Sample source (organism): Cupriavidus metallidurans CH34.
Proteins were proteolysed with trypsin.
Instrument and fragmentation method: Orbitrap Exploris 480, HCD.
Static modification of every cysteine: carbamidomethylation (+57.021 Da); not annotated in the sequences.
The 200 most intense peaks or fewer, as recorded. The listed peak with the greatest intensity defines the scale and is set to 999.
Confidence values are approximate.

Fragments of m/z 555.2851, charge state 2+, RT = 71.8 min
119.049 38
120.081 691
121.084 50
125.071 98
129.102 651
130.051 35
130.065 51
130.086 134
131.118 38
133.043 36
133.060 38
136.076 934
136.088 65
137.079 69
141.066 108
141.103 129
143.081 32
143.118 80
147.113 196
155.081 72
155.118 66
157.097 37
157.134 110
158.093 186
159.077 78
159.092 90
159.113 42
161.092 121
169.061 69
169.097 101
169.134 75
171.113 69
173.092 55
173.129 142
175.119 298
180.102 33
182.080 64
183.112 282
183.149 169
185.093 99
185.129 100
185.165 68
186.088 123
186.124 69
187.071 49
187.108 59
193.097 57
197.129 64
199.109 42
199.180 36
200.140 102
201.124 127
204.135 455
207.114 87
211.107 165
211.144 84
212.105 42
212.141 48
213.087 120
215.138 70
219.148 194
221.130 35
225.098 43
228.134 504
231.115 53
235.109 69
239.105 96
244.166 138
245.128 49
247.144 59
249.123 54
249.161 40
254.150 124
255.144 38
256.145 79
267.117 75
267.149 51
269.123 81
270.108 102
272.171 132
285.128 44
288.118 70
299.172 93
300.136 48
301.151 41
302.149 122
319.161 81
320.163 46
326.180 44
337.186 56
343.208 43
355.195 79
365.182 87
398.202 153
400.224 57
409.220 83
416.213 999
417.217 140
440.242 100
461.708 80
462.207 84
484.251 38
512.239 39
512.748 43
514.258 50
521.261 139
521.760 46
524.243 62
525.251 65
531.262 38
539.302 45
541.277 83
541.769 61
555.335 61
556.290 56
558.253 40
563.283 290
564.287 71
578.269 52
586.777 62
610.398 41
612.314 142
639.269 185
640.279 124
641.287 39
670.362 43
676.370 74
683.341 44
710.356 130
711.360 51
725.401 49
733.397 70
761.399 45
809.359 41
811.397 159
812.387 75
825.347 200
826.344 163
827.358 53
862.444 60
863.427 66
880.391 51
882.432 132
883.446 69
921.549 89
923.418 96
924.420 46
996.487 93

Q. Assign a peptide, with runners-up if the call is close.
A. LNATFFPDGK - 0.99

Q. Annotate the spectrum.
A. immonium F 120.081, immonium F iso1 121.084, y1-H2O 129.102, y1-NH3 130.086, y1 147.113, y2-H2O 186.124, y2-NH3 187.108, a2 200.140, y2 204.135, b2-NH3 211.107, b2 228.134, internal PDG 270.108, b3 299.172, y3-H2O 301.151, internal ATF-H2O 302.149, y3 319.161, internal ATF 320.163, y4-H2O 398.202, b4 400.224, y4 416.213, y4 iso1 417.217, y5 563.283, y5 iso1 564.287, y6 710.356, y6 iso1 711.360, y7 811.397, y8 882.432, y9 996.487

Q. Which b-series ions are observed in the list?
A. b2, b3 and b4.